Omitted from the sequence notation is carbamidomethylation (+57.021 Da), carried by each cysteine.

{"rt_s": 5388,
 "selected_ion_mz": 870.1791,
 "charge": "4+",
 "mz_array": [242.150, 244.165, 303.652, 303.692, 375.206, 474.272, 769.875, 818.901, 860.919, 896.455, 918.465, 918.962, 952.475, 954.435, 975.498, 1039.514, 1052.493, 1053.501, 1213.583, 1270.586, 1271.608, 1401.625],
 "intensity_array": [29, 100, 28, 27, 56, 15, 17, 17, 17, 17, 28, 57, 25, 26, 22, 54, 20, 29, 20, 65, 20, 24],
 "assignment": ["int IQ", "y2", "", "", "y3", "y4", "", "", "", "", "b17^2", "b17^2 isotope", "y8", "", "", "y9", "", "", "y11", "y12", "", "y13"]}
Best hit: TVQNSDTVKNHELAQAVIQMGSSSDYTVVMPK
Confidence in the match: strong, 90%
Chemical formula: C147H241N41O52S2
Precursor error: -1.2 ppm
Bond coverage: 9 of 31
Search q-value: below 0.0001

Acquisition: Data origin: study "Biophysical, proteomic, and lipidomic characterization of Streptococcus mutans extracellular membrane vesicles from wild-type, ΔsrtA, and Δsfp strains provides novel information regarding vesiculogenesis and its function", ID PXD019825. The sample was obtained from Streptococcus mutans serotype C. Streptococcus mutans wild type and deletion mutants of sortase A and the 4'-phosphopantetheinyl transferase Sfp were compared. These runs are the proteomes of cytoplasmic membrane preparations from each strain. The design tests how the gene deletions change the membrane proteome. Conditions of this sample: material: cytoplasmic membrane; medium: Terleckyj defined medium; genotype: wild type. Enzyme: trypsin. Instrument = Q Exactive HF.